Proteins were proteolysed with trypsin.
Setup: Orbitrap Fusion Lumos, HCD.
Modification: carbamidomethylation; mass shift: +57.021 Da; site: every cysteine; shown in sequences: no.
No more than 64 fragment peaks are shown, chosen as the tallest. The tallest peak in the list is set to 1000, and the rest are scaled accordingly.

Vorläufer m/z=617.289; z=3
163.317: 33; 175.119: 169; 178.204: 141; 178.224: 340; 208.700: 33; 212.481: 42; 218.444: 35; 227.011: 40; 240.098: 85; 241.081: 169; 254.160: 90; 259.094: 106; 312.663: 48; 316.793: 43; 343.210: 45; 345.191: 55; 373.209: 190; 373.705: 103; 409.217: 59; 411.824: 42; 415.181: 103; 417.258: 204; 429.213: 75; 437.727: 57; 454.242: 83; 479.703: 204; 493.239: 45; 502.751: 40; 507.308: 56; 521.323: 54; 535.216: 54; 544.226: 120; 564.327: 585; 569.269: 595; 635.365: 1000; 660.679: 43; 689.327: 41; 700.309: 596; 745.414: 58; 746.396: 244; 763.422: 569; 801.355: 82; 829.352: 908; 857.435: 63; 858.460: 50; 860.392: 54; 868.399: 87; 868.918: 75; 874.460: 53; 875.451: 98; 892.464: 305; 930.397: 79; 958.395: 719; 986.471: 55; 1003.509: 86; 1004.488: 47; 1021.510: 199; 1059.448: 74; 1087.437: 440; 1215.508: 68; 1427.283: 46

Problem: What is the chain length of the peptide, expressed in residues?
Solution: 14 residues long.

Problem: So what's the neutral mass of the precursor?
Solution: The m/z less the proton mass (1.00728), all multiplied by 3, is 1848.845 Da.

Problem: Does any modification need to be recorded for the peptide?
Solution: Yes, it carries a diglycine remnant of ubiquitin on K13.

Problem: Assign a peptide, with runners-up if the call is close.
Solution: RPAEDMEEEQAFK(+114.04)R
Confidence in the match: high, 99%

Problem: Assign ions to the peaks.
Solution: 175.119 [y1+], 417.258 [y2+], 564.327 [y3+], 635.365 [y4+], 763.422 [y5+], 892.464 [y6+], 1021.510 [y7+], 254.160 [b2+], 454.242 [b4+], 569.269 [b5+], 700.309 [b6+], 829.352 [b7+], 415.181 [b7++], 958.395 [b8+], 479.703 [b8++], 1087.437 [b9+], 544.226 [b9++], 1215.508 [b10+], 746.396 [y5-NH3+], 373.705 [y5-NH3++], 874.460 [y6-H2O+], 437.727 [y6-H2O++], 1003.509 [y7-H2O+], 1004.488 [y7-NH3+], 502.751 [y7-NH3++], 535.216 [b9-H2O++], 801.355 [a7+], 930.397 [a8+], 1059.448 [a9+], 241.081 [internal-EE-H2O], 259.094 [internal-EE]

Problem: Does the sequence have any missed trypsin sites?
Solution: There are none.

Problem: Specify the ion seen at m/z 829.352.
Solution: The identity of the m/z 829.352 peak is b7+: the first 7 residues (RPAEDME), charge 1+.

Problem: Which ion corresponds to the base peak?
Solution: The peak at m/z 635.365 belongs to y4+, i.e. the last 4 residues (AFKR), charge 1+.

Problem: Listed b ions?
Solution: b2, b4, b5, b6, b7, b8, b9 and b10.